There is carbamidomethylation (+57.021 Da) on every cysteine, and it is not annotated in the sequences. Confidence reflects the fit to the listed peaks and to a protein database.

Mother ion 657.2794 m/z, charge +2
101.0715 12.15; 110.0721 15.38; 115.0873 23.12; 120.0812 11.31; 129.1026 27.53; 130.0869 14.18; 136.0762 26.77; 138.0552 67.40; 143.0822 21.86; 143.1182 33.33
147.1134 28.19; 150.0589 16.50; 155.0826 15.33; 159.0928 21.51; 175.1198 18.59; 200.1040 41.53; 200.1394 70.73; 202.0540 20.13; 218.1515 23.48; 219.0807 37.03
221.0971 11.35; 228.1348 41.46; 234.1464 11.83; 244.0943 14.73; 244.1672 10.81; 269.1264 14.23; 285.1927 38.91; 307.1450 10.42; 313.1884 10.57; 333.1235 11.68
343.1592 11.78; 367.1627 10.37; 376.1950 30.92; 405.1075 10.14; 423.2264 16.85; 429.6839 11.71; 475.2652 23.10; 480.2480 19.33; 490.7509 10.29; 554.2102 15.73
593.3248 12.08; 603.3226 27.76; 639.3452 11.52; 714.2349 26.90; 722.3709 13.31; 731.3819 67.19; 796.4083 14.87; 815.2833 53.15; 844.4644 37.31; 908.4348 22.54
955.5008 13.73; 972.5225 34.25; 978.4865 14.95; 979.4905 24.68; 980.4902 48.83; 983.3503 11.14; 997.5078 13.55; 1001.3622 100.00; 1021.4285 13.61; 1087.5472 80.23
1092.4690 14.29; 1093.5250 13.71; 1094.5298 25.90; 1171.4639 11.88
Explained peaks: 115.0873: a2, 129.1026: y1-H2O, 130.0869: y1-NH3, 143.0822: b2, 147.1134: y1, 159.0928: imm(W), 200.1040: b3, 285.1927: a4, 307.1450: y2, 313.1884: b4, 554.2102: y4, 714.2349: y5, 815.2833: y6, 983.3503: y7-H2O, 1001.3622: y7, 1171.4639: y9
Interpretation: AAGIWTCSCCK, probability 99%
Mods: only the fixed ones
Formula: C53H84N16O17S3
Monoisotopic mass: 1312.5362 Da
Error: +6.1 ppm
Matched intensity: 29%
Bonds covered: 8 of 10
Precursor neutral mass: 1312.544 Da
Termini: one end was not made by the enzyme

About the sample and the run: Protease for the digest: trypsin. Fragmentation type: HCD.